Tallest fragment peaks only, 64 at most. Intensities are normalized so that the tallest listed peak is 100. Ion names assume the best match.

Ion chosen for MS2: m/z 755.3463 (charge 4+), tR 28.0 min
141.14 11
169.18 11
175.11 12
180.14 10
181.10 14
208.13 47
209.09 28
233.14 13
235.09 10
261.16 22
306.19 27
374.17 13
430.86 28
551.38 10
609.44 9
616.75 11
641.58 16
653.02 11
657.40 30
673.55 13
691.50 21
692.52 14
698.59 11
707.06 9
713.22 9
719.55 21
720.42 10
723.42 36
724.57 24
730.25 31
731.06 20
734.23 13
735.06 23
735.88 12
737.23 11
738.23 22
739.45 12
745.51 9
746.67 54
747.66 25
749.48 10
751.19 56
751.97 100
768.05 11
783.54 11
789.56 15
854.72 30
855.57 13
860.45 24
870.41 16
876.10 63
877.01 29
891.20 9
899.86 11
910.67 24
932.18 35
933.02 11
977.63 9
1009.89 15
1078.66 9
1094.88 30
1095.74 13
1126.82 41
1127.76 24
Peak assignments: {"y1": 175.11, "b2-H2O": 208.13, "y2": 306.19, "y8^2": 430.86, "y5": 551.38, "y13^2 or y19^3": 673.55, "y7": 723.42, "b7-H2O": 749.48, "p-H2O^4": 751.19, "y8": 860.45, "y24^3 or b25^3": 876.10, "y26^3": 932.18, "y19^2": 1009.89, "y21^2": 1126.82}
Possible sequences:
1) QPPAPYLPHTESHM(+15.99)ANSQGVHGDSASMR [90%]
Molecular formula: C126H192N40O43S2 | Calculated mass: 3017.3508 Da | Cleavages seen: 8 of 27 | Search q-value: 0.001

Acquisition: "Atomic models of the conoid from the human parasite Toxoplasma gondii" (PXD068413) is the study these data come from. organism=Toxoplasma gondii. The peptides come from proteins digested with trypsin. Tandem mass spectra were obtained on Orbitrap Eclipse. Fragment m/z values are accurate only to about 0.5.